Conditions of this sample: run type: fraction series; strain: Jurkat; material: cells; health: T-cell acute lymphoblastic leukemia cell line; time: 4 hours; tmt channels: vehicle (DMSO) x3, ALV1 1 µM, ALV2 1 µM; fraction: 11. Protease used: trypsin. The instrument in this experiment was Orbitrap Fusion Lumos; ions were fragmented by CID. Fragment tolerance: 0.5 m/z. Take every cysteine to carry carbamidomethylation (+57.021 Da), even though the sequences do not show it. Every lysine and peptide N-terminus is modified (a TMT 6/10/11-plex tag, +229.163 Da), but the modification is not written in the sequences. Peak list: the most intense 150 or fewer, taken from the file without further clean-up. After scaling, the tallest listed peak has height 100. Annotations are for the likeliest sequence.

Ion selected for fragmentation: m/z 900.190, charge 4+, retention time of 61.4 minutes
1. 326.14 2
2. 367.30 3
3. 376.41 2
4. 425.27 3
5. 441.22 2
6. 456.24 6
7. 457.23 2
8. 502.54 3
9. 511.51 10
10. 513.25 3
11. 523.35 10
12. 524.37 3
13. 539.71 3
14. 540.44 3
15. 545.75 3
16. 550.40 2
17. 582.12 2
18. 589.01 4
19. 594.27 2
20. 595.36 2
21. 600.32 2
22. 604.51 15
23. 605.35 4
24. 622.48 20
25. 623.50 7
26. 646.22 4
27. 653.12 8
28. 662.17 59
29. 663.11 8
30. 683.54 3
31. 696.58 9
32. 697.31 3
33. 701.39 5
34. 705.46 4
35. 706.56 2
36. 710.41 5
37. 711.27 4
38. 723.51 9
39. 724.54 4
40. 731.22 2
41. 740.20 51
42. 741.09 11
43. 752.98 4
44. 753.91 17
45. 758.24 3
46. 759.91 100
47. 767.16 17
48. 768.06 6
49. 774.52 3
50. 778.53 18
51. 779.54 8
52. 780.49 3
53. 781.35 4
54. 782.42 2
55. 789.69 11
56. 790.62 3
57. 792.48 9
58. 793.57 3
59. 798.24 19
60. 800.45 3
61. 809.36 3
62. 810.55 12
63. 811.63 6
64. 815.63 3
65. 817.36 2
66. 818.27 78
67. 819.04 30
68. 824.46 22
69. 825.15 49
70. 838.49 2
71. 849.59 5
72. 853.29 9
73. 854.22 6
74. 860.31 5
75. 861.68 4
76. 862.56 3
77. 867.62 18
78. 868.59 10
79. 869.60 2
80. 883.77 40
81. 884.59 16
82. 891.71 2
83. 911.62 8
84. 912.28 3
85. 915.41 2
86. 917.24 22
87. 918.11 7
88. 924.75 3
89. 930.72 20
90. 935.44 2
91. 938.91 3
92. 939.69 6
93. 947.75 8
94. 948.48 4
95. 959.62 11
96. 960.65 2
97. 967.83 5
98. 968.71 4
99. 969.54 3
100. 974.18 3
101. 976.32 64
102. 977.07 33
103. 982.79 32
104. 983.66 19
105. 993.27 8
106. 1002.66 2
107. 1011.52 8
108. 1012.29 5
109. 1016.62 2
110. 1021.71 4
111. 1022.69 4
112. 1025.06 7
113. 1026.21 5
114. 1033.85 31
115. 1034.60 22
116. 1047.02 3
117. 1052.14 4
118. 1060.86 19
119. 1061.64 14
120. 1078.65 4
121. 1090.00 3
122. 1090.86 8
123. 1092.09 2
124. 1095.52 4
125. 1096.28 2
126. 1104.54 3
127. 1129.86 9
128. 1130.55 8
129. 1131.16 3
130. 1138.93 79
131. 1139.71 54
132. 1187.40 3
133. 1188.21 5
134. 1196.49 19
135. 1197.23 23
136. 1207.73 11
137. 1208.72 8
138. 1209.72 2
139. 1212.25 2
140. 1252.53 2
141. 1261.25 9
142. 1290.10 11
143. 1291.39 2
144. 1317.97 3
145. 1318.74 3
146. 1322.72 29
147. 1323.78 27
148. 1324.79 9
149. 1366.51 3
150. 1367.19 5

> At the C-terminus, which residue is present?
Lysine, symbol K.

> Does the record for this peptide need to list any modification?
None to report.

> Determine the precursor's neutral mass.
3596.731 Da, obtained as 4 × (m/z − 1.00728).

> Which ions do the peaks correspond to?
367.30 [b_1], 376.41 [y_1], 511.51 [b_9++], 523.35 [b_3], 524.37 [b_3 13C], 550.40 [y_3], 604.51 [b_11++ or b_4-H2O], 622.48 [b_4], 623.50 [b_4 13C], 662.17 [b_12++], 696.58 [y_11++], 723.51 [b_5], 724.54 [b_5 13C], 740.20 [y_12++], 767.16 [b_14++], 778.53 [y_5], 779.54 [y_5 13C], 789.69 [y_13++], 792.48 [b_6-H2O], 793.57 [b_6-H2O 13C], 810.55 [b_6], 811.63 [b_6 13C], 818.27 [y_14++], 824.46 [b_15++], 853.29 [b_16++], 867.62 [b_7], 868.59 [b_7 13C], 883.77 [y_15++], 917.24 [b_17++], 976.32 [y_17++], 982.79 [b_18++], 1021.71 [b_9], 1033.85 [y_18++], 1060.86 [b_20++], 1078.65 [b_10], 1138.93 [y_20++], 1196.49 [y_21++], 1207.73 [b_11], 1208.72 [b_11 13C], 1322.72 [b_12], 1323.78 [b_12 13C]

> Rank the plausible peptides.
HGVVTSGPGGEDPLDGQMGVSTNSSSHPMSSK
Assignment confidence: 99%

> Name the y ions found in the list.
y1, y3, y5, y11, y12, y13, y14, y15, y17, y18, y20 and y21.

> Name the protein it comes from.
Mediator of RNA polymerase II transcription subunit 1 (MED1, Q15648), residues 1312 to 1343.

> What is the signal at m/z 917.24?
m/z 917.24 = b_17++; the first 17 residues (HGVVTSGPGGEDPLDGQ), charge 2+.